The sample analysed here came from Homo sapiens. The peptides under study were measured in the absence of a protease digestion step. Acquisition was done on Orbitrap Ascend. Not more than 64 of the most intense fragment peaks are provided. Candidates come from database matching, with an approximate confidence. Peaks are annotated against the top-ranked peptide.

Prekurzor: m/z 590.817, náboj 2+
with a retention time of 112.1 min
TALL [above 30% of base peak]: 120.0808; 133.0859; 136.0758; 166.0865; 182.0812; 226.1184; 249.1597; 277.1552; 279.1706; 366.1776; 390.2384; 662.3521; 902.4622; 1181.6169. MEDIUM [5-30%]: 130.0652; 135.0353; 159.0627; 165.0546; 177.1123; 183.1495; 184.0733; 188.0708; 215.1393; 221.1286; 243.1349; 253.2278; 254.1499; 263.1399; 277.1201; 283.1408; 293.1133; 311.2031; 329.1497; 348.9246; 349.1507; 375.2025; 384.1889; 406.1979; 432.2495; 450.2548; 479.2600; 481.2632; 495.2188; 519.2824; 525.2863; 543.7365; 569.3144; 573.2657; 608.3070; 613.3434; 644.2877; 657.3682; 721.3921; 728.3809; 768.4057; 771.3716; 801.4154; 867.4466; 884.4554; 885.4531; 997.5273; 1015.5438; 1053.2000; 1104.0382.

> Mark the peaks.
166.0865  y1 +F
279.1706  y2 +L
662.3521  y6
277.1552  b2 +LY
390.2384  b3 +L
519.2824  b4 +E
801.4154  b7 +PQG
902.4622  b8 +T
1015.5438  b9 +L
884.4554  b8-H2O
249.1597  a2
215.1393  int TL
226.1184  int PQ
243.1349  int LE
283.1408  int PQG
384.1889  int PQGT
406.1979  int YLE
120.0808  imm(F)
136.0758  imm(Y)

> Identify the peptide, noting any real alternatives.
LYLEPQGTLF
Estimated confidence: 99%

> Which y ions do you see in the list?
y1, y2 and y6.